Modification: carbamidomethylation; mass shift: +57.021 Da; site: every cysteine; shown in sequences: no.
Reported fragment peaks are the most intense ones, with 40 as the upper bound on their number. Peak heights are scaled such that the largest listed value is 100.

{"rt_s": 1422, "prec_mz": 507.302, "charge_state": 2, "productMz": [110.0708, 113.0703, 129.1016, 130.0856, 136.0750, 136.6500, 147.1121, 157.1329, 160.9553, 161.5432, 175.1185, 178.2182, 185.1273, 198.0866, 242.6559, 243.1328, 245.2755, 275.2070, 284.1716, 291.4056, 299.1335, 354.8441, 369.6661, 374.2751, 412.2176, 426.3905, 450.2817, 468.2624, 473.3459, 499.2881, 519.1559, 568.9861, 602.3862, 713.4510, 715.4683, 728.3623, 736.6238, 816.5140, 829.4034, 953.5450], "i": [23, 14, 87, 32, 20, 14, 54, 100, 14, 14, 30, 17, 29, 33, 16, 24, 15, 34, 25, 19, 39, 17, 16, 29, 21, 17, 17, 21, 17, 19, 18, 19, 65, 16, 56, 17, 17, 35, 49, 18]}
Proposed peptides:
1. [+26.0157]-NGTIEVVKK 85%
Modified residues: an acetaldehyde adduct on the N-terminus | Monoisotopic mass: 1012.5917 Da | Bond coverage: 7 of 8 | Source protein: DNA mismatch repair protein MutS domain protein (Fjoh_2709, A5FGE2) | Observed mass: 1012.589 Da
Interpreted peaks: 113.0703: a1+, 129.1016: y1-H2O+, 130.0856: y1-NH3+, 147.1121: y1+, 198.0866: b2+, 275.2070: y2+, 299.1335: b3+, 374.2751: y3+, 412.2176: b4+, 473.3459: y4+, 602.3862: y5+, 715.4683: y6+, 816.5140: y7+

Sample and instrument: Sample source (organism): Flavobacterium johnsoniae UW101. Experimental condition: strain: UW101; extract: SDS-PAGE gel bands, trypsin digest. Protease for the digest: trypsin. Instrument for these spectra: Orbitrap Fusion Lumos.